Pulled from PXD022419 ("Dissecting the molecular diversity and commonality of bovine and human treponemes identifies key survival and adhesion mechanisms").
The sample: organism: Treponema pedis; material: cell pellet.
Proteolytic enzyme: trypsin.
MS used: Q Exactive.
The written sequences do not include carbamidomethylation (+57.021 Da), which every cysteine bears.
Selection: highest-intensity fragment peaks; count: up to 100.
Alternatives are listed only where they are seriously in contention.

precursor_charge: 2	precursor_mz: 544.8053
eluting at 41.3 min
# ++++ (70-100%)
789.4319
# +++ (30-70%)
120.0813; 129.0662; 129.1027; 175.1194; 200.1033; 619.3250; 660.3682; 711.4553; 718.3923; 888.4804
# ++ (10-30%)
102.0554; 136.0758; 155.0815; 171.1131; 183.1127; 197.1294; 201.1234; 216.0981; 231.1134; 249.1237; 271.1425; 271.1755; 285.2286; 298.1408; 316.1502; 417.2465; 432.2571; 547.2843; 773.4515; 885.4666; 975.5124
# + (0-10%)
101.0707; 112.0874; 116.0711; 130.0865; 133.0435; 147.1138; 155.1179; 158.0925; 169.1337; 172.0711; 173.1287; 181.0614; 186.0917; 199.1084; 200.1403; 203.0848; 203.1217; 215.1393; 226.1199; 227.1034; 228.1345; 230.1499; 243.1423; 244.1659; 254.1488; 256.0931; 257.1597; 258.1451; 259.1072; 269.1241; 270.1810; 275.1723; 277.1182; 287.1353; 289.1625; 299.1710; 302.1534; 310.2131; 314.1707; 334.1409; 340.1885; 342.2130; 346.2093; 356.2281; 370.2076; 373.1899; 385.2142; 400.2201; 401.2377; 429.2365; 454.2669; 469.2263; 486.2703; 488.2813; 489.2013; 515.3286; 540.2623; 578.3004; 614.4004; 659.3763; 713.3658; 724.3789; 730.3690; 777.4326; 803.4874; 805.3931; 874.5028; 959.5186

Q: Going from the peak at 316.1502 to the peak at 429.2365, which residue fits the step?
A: The peaks are 113.0863 apart, matching leucine or isoleucine (L/I) with residue mass 113.0841.

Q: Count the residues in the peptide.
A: The peptide is 10 residues long.

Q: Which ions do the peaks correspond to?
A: 112.09 [R-NH3 immonium]; 158.09 [y1-NH3]; 173.13 [a2]; 175.12 [y1]; 183.11 [b2-H2O]; 201.12 [b2]; 257.16 [y2-NH3]; 258.15 [internal SAV]; 298.14 [b3-H2O]; 316.15 [b3]; 401.24 [a4]; 429.24 [b4]; 432.26 [y4]; 547.28 [y5]; 660.37 [y6]; 773.45 [y7]; 888.48 [y8]; 975.51 [y9]

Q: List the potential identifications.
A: LSDIIDSAVR - 0.90
Likely also present: AGAVAVMALER, charge 2, m/z 544.30; its peaks: 129.07 [b2]; 200.10 [b3]; 299.17 [b4]; 370.21 [b5]; 417.25 [y3]; 488.28 [y4]; 619.33 [y5]; 718.39 [y6]; 789.43 [y7]